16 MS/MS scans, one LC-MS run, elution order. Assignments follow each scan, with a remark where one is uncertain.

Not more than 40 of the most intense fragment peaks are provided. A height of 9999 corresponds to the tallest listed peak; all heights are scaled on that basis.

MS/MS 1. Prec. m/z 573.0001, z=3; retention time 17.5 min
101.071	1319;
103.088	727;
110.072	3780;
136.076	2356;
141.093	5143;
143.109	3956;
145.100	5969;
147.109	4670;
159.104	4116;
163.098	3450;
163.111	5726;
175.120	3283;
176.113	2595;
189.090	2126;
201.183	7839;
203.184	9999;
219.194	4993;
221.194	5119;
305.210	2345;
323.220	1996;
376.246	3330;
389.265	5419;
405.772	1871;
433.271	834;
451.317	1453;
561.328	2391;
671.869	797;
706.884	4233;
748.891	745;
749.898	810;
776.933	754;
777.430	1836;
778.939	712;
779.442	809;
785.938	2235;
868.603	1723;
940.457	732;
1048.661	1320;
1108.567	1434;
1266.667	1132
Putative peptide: (+304.21)-AGQYTDK(+304.21)GLR - tentative
Fragment matches: 389.265 is y(4)(2+), 706.884 is b(8)-17(2+), 376.246 is b(1), 175.120 is y(1), 561.328 is b(3), 136.076 is imm(Y), 305.210 is cleaved tag, 101.071 is imm(Q), 433.271 is b(2), 940.457 is b(6)

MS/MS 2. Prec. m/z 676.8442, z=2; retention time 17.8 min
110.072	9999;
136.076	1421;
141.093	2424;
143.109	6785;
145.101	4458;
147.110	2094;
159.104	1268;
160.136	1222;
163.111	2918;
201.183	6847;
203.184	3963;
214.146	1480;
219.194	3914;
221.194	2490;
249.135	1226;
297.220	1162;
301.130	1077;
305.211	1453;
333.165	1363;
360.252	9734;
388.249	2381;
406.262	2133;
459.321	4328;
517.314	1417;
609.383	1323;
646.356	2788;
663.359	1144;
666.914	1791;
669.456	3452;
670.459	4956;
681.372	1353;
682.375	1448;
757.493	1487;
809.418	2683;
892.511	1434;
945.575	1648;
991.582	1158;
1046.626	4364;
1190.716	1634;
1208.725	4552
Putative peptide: none found

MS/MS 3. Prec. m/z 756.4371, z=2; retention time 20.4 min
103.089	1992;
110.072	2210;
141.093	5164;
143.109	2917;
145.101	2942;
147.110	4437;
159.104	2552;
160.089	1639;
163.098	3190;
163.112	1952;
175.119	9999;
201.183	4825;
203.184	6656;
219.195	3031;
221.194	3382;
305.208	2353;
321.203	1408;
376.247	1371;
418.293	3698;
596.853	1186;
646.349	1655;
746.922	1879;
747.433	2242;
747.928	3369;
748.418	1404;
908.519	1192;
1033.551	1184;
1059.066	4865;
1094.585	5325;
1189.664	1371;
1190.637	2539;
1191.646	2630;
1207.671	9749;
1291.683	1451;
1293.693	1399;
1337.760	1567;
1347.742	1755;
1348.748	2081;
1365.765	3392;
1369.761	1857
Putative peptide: (+304.21)-IGEK(+304.21)WDR - speculative
Fragment matches: 175.119 is y(1), 1094.585 is y(6), 418.293 is b(1), 747.928 is precursor-17(2+), 305.208 is cleaved tag, 747.433 is precursor-18(2+), 1337.760 is b(6), 908.519 is y(4)

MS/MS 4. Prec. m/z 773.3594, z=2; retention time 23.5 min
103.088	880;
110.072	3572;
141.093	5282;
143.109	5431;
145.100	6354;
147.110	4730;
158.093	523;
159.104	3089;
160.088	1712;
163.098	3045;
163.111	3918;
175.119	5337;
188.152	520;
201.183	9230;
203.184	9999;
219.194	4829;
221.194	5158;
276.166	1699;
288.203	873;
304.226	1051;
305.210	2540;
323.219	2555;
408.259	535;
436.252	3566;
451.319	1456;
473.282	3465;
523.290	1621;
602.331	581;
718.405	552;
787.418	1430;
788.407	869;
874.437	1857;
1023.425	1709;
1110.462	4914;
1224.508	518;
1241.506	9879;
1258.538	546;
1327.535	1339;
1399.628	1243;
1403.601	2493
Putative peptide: [+304.2054]-MSC[+45.9877]SGQEANLR - good
Fragment matches: 1241.506 is b(9)-17, 175.119 is y(1), 1110.462 is y(10), 436.252 is b(1), 473.282 is y(4), 874.437 is y(8), 1023.425 is y(9), 523.290 is b(2), 787.418 is y(7), 288.203 is y(2), 602.331 is y(5), 1258.538 is b(9), 408.259 is a(1), 158.093 is y(1)-17

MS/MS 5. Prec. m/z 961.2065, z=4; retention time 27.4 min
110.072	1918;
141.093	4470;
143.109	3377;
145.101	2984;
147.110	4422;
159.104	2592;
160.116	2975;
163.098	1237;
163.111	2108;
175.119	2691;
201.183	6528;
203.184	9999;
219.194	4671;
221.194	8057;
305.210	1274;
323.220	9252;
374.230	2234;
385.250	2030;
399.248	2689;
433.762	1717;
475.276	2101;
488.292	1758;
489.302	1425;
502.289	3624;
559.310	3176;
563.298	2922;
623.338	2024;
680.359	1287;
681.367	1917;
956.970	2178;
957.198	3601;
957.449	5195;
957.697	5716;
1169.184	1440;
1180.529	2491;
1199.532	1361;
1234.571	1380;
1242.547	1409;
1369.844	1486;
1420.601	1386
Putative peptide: no peptide assigned

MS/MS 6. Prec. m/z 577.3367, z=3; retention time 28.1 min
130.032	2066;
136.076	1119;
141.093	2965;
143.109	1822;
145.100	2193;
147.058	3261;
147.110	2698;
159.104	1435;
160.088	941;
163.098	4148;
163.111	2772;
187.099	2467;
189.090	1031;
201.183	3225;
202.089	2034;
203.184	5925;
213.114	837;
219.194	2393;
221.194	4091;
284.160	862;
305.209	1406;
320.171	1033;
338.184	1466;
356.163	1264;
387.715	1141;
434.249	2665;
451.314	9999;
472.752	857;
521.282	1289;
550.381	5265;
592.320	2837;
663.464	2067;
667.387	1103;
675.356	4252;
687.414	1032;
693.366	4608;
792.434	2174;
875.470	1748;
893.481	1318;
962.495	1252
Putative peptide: unassigned

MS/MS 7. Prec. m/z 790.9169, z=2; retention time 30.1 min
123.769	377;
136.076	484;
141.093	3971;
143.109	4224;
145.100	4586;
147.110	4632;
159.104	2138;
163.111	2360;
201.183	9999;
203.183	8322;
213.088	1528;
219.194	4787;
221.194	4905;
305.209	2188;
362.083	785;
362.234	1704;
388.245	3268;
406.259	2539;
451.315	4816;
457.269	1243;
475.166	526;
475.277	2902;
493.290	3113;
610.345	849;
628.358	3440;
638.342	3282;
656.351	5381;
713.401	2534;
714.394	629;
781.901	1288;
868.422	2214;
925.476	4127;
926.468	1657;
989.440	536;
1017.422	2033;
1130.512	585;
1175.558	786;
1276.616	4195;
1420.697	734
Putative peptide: [+304.2054]-TSYPDC[+45.9877]IK[+304.2054] - good
Fragment matches: 656.351 is b(3), 451.315 is y(1), 925.476 is y(5), 628.358 is a(3), 638.342 is b(3)-18, 493.290 is b(2), 475.277 is b(2)-18, 406.259 is b(1), 713.401 is y(3), 868.422 is b(5), 305.209 is cleaved tag, 1017.422 is b(6), 781.901 is precursor-18(2+), 1175.558 is y(7), 362.083 is int(PDC[+45.9877]), 1130.512 is b(7), 475.166 is int(PDC[+45.9877]I), 136.076 is imm(Y)

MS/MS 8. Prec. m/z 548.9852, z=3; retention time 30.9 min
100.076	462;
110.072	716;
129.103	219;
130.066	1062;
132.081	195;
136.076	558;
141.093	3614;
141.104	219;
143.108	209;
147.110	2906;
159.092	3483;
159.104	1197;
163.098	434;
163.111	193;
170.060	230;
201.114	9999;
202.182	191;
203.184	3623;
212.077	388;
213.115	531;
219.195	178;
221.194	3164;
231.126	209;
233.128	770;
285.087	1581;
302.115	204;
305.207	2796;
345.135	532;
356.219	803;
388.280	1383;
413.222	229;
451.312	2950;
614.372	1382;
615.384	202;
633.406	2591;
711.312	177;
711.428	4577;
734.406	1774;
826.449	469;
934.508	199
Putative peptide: unidentified

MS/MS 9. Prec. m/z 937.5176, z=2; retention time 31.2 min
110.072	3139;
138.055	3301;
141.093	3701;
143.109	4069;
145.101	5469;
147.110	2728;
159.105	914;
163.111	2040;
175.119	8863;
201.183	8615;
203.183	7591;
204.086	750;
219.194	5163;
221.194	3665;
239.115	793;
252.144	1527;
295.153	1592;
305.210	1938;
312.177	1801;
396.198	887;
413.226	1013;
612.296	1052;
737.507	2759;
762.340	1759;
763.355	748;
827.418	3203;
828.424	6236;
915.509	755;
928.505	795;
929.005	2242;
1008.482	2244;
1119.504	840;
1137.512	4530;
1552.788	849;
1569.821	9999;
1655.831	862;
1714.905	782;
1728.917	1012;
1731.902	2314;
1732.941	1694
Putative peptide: [+304.2054]-K[+304.2054]EFVC[+45.9877]TVTHR - good
Fragment matches: 175.119 is y(1), 1137.512 is y(9), 110.072 is imm(H), 737.507 is b(1), 1008.482 is y(8), 929.005 is precursor-17(2+), 305.210 is cleaved tag, 312.177 is y(2), 762.340 is y(6), 295.153 is y(2)-17, 413.226 is y(3), 396.198 is y(3)-17, 1119.504 is y(9)-18, 928.505 is precursor-18(2+)

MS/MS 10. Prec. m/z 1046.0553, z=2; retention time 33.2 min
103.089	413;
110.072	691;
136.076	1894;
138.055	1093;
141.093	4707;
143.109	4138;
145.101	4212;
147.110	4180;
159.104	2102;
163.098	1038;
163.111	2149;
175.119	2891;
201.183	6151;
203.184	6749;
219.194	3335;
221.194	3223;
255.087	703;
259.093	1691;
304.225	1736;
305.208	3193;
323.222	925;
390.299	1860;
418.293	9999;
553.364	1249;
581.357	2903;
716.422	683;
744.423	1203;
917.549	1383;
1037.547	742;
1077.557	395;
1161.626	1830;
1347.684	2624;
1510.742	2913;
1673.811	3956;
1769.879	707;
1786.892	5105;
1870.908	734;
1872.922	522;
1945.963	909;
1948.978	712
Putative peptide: (+304.21)-LYYGEDEK(+304.21)YFR - firm
Modified residues: an iTRAQ 8-plex tag on the N-terminus and an iTRAQ 8-plex tag on K8
Molecular formula: C84[13C]14H143N21[15N]2O27
Mass error: +1.3 ppm
Backbone bonds with an ion: 6 of 10
Fragment matches: 418.293 is b(1), 1673.811 is y(10), 1510.742 is y(9), 581.357 is b(2), 175.119 is y(1), 1347.684 is y(8), 136.076 is imm(Y), 390.299 is a(1), 1161.626 is y(6), 917.549 is y(4), 553.364 is a(2), 744.423 is b(3), 1037.547 is precursor-17(2+), 716.422 is a(3)

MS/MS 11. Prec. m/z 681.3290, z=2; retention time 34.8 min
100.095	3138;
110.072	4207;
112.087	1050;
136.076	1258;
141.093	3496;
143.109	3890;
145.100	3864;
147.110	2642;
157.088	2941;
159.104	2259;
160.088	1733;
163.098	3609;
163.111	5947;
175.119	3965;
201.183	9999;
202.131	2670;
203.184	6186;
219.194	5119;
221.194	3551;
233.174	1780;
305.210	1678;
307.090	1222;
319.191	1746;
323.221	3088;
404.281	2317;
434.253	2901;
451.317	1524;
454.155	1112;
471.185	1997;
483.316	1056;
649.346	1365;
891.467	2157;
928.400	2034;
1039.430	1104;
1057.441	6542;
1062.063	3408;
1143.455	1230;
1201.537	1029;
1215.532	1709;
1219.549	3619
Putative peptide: [+304.2054]-EQSLEFC[+45.9877]R - good
Fragment matches: 175.119 is y(1), 434.253 is b(1), 891.467 is b(5), 928.400 is y(7), 471.185 is y(3), 305.210 is cleaved tag, 649.346 is b(3), 307.090 is y(2)-17, 454.155 is y(3)-17, 112.087 is imm(R-17)

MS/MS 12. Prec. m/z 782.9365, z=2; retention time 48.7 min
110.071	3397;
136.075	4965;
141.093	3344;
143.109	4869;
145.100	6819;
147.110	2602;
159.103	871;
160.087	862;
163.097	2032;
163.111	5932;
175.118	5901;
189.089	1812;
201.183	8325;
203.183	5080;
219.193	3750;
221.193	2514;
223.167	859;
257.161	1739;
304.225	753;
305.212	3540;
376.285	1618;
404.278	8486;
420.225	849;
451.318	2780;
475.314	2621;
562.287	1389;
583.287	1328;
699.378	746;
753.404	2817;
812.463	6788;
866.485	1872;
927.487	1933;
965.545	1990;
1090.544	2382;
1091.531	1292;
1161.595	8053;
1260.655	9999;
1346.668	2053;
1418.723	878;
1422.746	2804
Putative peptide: (+304.21)-VAYDLVYYVR - firm
Modified residues: an iTRAQ 8-plex tag on the N-terminus
Molecular formula: C68[13C]7H113N16[15N]O19
Mass error: -1.2 ppm
Backbone bonds with an ion: 7 of 9
Fragment matches: 404.278 is b(1), 1161.595 is y(9), 812.463 is y(6), 175.118 is y(1), 136.075 is imm(Y), 305.212 is cleaved tag, 753.404 is b(4), 475.314 is b(2), 1090.544 is y(8), 965.545 is b(6), 927.487 is y(7), 866.485 is b(5), 257.161 is y(2)-17, 376.285 is a(1), 583.287 is y(4)-17, 420.225 is y(3)-17, 699.378 is y(5)

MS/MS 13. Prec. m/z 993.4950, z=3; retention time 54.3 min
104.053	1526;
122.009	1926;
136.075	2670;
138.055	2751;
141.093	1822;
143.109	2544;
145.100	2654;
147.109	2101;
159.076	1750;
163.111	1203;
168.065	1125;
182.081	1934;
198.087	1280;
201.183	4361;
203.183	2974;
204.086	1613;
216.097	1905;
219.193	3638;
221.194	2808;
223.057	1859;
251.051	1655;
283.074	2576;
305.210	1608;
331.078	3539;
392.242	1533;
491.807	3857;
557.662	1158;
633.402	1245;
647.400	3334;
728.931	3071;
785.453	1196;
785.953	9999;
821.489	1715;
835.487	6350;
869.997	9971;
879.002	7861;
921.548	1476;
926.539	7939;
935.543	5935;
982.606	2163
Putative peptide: [+304.2054]-STGK[+304.2054]PTLYNVSLIM[+15.9949]SDTGGTC[+45.9877]Y - good
Fragment matches: 785.953 is b(9)(2+), 869.997 is b(11)-18(2+), 926.539 is b(12)-18(2+), 879.002 is b(11)(2+), 835.487 is b(10)(2+), 935.543 is b(12)(2+), 491.807 is b(4)(2+), 331.078 is y(2), 647.400 is b(7)(2+), 728.931 is b(8)(2+), 136.075 is imm(Y), 982.606 is b(4), 182.081 is y(1), 216.097 is int(TGG), 223.057 is int(TC[+45.9877]-28), 159.076 is int(TG), 251.051 is int(TC[+45.9877]), 305.210 is cleaved tag, 392.242 is b(1), 104.053 is imm(M), 198.087 is int(TGG-18)

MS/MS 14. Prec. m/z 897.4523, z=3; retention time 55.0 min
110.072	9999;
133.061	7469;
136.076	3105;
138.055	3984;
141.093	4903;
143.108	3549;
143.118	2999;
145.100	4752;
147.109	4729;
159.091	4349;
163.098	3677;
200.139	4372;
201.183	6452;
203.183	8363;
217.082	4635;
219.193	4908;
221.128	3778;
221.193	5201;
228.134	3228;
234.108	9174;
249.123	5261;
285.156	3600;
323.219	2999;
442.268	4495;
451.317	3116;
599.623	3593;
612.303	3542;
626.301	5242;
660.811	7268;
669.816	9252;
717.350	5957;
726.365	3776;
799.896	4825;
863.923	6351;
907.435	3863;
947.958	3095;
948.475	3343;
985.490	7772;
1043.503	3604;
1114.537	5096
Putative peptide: not identified

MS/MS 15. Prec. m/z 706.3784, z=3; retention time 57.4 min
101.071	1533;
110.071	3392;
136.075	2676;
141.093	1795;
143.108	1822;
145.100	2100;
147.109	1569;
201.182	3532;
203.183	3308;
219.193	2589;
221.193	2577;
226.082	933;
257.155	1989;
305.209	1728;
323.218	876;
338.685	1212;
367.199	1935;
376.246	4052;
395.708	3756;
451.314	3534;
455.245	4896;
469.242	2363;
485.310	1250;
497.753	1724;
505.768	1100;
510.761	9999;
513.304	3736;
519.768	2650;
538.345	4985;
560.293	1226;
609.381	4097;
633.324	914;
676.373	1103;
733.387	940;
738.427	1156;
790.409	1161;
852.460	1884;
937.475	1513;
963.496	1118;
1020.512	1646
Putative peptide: (+304.21)-AHYGGFTVQNEASK(+304.21) - firm
Modified residues: an iTRAQ 8-plex tag on the N-terminus and an iTRAQ 8-plex tag on K14
Molecular formula: C80[13C]14H145N25[15N]2O28
Mass error: -1.4 ppm
Backbone bonds with an ion: 12 of 13
Fragment matches: 510.761 is b(7)-18(2+), 538.345 is y(2), 609.381 is y(3), 376.246 is b(1), 395.708 is b(5)(2+), 513.304 is b(2), 451.314 is y(1), 110.071 is imm(H), 136.075 is imm(Y), 519.768 is b(7)(2+), 469.242 is b(6)(2+), 257.155 is b(2)(2+), 367.199 is b(4)(2+), 852.460 is y(5), 305.209 is cleaved tag, 1020.512 is b(7)-18, 101.071 is imm(Q), 937.475 is b(6), 485.310 is a(2), 560.293 is b(8)-18(2+), 338.685 is b(3)(2+), 790.409 is b(5), 738.427 is y(4), 963.496 is y(6)-17, 676.373 is b(3), 733.387 is b(4), 633.324 is b(9)(2+)

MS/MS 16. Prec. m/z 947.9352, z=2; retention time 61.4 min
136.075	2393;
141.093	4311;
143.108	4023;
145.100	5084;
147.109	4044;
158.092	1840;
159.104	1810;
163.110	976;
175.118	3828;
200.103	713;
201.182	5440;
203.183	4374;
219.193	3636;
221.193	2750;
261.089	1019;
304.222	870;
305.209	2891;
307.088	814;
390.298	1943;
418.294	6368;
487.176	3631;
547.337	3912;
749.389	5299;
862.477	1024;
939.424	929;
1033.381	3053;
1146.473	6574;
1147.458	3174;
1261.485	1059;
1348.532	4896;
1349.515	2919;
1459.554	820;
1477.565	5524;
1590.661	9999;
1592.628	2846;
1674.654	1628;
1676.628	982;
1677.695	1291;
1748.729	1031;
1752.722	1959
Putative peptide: [+304.2054]-LESDISAQMEYC[+45.9877]R - good
Fragment matches: 1146.473 is y(9), 418.294 is b(1), 1477.565 is y(12), 749.389 is b(4), 1348.532 is y(11), 547.337 is b(2), 175.118 is y(1), 487.176 is y(3), 1033.381 is y(8), 305.209 is cleaved tag, 136.075 is imm(Y), 390.298 is a(1), 158.092 is y(1)-17, 1261.485 is y(10), 862.477 is b(5), 261.089 is int(ME), 939.424 is precursor-17(2+), 1459.554 is y(12)-18, 307.088 is y(2)-17, 200.103 is int(AQ)

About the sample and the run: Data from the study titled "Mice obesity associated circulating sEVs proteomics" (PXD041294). Sample details: organism: Mus musculus; strain: C57BL/6; material: circulating small extracellular vesicles from blood; extract: ultracentrifugation-purified small extracellular vesicles, tryptic peptides; diet: control diet and high fat diet samples mixed (iTRAQ). The digesting enzyme was trypsin. Spectra from Q Exactive.